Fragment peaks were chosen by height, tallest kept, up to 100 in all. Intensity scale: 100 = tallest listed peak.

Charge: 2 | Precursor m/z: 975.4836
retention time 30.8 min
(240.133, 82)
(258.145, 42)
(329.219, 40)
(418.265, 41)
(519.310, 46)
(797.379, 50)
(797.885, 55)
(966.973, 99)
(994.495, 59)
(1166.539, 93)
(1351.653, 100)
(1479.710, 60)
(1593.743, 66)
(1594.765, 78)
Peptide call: VSAVNGAGKGDSC(cam)EVTGTIK
Probability correct: 90%
Modified residues: carbamidomethylation on C13
Molecular formula: C79H136N24O31S
Calculated monoisotopic mass: 1948.9524 Da
Share of listed intensity explained: 87%
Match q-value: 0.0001
From protein: Titin (Ttn, A2ASS6)
Protein positions: 30117-30136
Marked peaks: 1351.653 (y13), 966.973 (parent-NH3^2+), 1166.539 (y11), 240.133 (b3-H2O), 1593.743 (y16), 1479.710 (y15), 994.495 (y9), 797.885 (y16^2+ 13C), 797.379 (y16^2+), 519.310 (y5), 258.145 (b3), 418.265 (y4)

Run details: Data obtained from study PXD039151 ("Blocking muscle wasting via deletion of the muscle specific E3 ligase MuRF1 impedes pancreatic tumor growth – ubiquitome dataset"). Source organism: Mus musculus. Sample details: material: tibialis anterior muscle (pooled); extract: diGly (K-ε-GG) ubiquitin remnant peptide enrichment. The digesting enzyme was trypsin. Setup: Orbitrap Fusion Lumos, HCD.